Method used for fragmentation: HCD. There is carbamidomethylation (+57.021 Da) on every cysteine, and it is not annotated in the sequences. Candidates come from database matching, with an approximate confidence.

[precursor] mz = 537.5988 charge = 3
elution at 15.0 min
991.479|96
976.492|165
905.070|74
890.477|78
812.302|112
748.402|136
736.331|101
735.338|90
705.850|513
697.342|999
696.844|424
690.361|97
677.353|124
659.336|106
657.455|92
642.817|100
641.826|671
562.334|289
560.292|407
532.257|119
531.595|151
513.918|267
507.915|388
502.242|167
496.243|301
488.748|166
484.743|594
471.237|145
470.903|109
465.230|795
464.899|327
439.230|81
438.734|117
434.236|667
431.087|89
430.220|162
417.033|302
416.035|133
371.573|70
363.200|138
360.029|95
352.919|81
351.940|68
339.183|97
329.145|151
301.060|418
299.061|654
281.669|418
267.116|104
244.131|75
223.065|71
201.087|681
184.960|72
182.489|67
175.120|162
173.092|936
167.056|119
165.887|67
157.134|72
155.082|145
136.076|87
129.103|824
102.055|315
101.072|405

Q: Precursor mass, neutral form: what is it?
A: Taking the proton mass 1.00728 off the m/z and then multiplying by 3 gives 1609.775 Da.

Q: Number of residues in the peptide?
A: 14 residues long.

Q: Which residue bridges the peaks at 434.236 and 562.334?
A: The spacing of 128.098 matches lysine (K), whose residue mass is 128.095.

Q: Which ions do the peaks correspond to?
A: y1 +R at 175.120, y3 +ST at 363.200, y4 +A at 434.236, y5 +K at 562.334, y5++ at 281.669, y6 +D at 677.353, y6++ at 339.183, y7 +A at 748.402, y8++ +Q at 438.734, y9 +D at 991.479, y9++ at 496.243, y10++ +K at 560.292, y11++ +Y at 641.826, y12++ +Q at 705.850, y12+++ at 470.903, y13+++ +E at 513.918, b2 +AE at 201.087, b3 +Q at 329.145, b6 +YKD at 735.338, y8-NH3++ at 430.220, y12-H2O++ at 696.844, y12-NH3++ at 697.342, a2 at 173.092, precursor-H2O+++ at 531.595, int KD at 244.131, Q immonium at 101.072, E immonium at 102.055, Y immonium at 136.076, y12+++ M+1 at 471.237

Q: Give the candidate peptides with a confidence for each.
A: AEQYKDQADKASTR
Posterior probability: 99%
Competing matches: n/a